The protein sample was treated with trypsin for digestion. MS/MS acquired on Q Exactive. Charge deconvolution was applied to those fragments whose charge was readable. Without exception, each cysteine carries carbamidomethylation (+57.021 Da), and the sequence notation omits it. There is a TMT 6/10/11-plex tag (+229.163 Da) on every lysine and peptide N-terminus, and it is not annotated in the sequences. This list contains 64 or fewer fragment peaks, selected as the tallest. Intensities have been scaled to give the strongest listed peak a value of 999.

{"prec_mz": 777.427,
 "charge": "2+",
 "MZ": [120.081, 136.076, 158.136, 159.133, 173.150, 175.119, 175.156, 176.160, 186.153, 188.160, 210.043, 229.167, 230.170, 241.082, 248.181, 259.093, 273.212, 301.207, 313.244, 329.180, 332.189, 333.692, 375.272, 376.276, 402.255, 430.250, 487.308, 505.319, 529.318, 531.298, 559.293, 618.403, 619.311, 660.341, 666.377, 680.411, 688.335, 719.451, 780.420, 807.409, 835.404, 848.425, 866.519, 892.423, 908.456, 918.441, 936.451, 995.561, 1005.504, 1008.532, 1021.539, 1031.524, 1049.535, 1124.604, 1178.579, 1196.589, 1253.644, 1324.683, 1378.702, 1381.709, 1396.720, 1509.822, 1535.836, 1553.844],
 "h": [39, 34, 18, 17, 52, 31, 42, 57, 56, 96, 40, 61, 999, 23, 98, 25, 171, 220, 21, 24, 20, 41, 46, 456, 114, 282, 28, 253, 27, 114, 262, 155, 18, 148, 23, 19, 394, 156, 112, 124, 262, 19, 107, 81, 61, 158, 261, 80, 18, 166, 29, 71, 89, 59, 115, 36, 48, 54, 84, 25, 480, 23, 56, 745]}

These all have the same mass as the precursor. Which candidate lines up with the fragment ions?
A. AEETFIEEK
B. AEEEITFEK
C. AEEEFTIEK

C, peptide AEEEFTIEK. How many b and y ions does each candidate match? 12 for A, 12 for B and 16 for C.

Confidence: 0.99
Peaks accounted for:
376.28  y1
505.32  y2
618.40  y3
719.45  y4
866.52  y5
995.56  y6
1124.60  y7
1253.64  y8
301.21  b1
430.25  b2
559.29  b3
688.34  b4
835.40  b5
936.45  b6
1049.54  b7
1178.58  b8
487.31  y2-H2O
918.44  b6-H2O
1031.52  b7-H2O
273.21  a1
402.26  a2
531.30  a3
660.34  a4
807.41  a5
908.46  a6
1021.54  a7
1553.84  p
241.08  int. EE-H2O
259.09  int. EE
120.08  imm F
230.17  tag ion